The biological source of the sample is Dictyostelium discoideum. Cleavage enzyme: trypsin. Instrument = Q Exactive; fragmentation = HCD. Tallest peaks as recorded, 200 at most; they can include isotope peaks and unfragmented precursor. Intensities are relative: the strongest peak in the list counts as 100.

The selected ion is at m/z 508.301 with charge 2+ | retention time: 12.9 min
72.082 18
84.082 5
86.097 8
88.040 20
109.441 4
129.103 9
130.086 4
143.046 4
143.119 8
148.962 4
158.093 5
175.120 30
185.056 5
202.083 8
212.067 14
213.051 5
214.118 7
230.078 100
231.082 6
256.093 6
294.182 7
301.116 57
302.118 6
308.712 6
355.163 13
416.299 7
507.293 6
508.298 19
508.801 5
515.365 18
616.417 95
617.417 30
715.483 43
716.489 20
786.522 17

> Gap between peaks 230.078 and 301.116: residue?
The interval measures 71.038 and matches alanine (A), residue mass 71.037.

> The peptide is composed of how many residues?
Number of residues: 9.

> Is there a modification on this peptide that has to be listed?
No, nothing to report.

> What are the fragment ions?
y1+ +R (175.120), y3+ +IK (416.299), y4+ +V (515.365), y5+ +T (616.417), y5++ (308.712), y6+ +V (715.483), y7+ +A (786.522), b2+ +DN (230.078), b3+ +A (301.116), y1-NH3+ (158.093), b2-H2O+ (212.067), b2-NH3+ (213.051), a1+ (88.040), a2+ (202.083), prec++ (508.298), immonium V (72.082), immonium K-NH3 (84.082), immonium L/I (86.097), b2+ iso1 (231.082), b3+ iso1 (302.118), prec++ iso1 (508.801), y5+ iso1 (617.417), y6+ iso1 (716.489)

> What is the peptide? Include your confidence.
DNAVTVIKR (99%)

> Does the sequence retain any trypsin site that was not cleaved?
1 left uncut: after K8.

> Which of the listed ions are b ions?
b2 and b3.